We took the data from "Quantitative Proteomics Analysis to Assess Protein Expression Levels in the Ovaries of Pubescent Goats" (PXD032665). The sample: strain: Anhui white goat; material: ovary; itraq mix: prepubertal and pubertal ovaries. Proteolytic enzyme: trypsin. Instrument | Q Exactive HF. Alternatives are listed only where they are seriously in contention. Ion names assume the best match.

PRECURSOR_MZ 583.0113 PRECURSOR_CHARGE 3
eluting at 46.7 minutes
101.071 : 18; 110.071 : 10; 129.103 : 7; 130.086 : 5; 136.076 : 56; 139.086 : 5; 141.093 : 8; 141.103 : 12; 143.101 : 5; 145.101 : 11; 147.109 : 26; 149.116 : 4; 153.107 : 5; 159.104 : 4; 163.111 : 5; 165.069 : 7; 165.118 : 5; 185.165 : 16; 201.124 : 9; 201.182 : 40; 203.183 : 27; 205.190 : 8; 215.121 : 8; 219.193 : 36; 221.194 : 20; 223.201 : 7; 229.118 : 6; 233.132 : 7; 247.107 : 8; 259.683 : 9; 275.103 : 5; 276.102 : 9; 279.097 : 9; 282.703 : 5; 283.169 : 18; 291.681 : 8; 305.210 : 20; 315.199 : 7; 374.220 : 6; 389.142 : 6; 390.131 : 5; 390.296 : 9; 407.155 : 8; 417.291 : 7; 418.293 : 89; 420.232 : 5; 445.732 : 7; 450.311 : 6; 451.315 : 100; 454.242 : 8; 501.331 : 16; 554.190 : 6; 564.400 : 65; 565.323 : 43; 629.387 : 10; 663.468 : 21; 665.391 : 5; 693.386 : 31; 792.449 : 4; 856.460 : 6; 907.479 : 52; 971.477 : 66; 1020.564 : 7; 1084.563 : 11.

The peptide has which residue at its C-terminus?
Lysine (K).

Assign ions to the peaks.
451.315 = y_1+; 564.400 = y_2+; 282.703 = y_2++; 663.468 = y_3+; 418.293 = b_1+; 565.323 = b_2+; 693.386 = b_3+; 856.460 = b_4+; 971.477 = b_5+; 1084.563 = b_6+; 501.331 = b_2-CH4SO+; 629.387 = b_3-CH4SO+; 792.449 = b_4-CH4SO+; 907.479 = b_5-CH4SO+; 1020.564 = b_6-CH4SO+; 390.296 = a_1+; 665.391 = a_3+; 201.124 = internal-DI-CO; 229.118 = internal-DI; 276.102 = internal-M[Oxidation]Q; 279.097 = internal-YD; 407.155 = internal-QYD; 554.190 = internal-M[Oxidation]QYD; 101.071 = imm Q; 136.076 = imm Y; 305.210 = intact tag

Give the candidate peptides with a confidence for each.
[iTRAQ8plex]-LM[Oxidation]QYDIVIK[iTRAQ8plex]
Confidence in the match: 99%

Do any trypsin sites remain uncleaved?
Missed cleavages: none.

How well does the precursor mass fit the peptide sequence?
Referenced to the computed m/z of 583.0143, the error is -5.2 ppm.

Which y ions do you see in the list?
y1, y2 and y3.